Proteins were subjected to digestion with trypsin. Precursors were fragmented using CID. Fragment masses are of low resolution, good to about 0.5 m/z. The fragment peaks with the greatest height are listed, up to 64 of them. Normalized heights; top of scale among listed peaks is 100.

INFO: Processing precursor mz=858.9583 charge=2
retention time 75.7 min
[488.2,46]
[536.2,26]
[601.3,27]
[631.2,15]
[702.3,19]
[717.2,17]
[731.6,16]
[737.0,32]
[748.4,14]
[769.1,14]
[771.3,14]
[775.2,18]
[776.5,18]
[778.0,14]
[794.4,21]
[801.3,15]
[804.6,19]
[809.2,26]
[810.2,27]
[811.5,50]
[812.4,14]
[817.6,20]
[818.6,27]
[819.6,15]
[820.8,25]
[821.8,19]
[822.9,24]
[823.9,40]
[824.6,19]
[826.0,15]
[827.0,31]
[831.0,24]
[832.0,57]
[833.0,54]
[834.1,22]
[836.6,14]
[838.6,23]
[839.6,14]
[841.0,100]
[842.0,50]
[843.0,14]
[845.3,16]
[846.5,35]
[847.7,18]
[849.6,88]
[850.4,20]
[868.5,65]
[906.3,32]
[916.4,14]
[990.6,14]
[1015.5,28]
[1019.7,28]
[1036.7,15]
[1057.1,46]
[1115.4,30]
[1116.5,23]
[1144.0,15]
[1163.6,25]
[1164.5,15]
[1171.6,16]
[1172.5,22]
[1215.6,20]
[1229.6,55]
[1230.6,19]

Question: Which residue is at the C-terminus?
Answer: Lysine (K).

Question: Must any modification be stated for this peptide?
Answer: No.

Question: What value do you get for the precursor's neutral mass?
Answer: 1715.902 Da, calculated as (m/z − 1.00728) × 2.

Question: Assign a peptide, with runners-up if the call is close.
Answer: IMQEEAFGPILPIMK
Estimated confidence: 99%

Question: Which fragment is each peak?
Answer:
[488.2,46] y4
[536.2,26] ?
[601.3,27] y5
[631.2,15] b5
[702.3,19] b6
[717.2,17] ?
[731.6,16] ?
[737.0,32] y13^2
[748.4,14] ?
[769.1,14] ?
[771.3,14] ?
[775.2,18] ?
[776.5,18] ?
[778.0,14] ?
[794.4,21] ?
[801.3,15] ?
[804.6,19] ?
[809.2,26] ?
[810.2,27] ?
[811.5,50] y7
[812.4,14] y7 13C
[817.6,20] ?
[818.6,27] ?
[819.6,15] ?
[820.8,25] ?
[821.8,19] ?
[822.9,24] ?
[823.9,40] ?
[824.6,19] ?
[826.0,15] ?
[827.0,31] ?
[831.0,24] ?
[832.0,57] ?
[833.0,54] ?
[834.1,22] ?
[836.6,14] ?
[838.6,23] ?
[839.6,14] ?
[841.0,100] ?
[842.0,50] ?
[843.0,14] ?
[845.3,16] ?
[846.5,35] ?
[847.7,18] ?
[849.6,88] parent-H2O^2
[850.4,20] ?
[868.5,65] y8
[906.3,32] b8
[916.4,14] ?
[990.6,14] ?
[1015.5,28] y9
[1019.7,28] ?
[1036.7,15] ?
[1057.1,46] ?
[1115.4,30] ?
[1116.5,23] ?
[1144.0,15] ?
[1163.6,25] ?
[1164.5,15] ?
[1171.6,16] ?
[1172.5,22] ?
[1215.6,20] y11
[1229.6,55] b11
[1230.6,19] b11 13C

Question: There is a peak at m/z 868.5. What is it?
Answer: m/z 868.5 is due to y8, that is, the last 8 residues (GPILPIMK), charge 1+.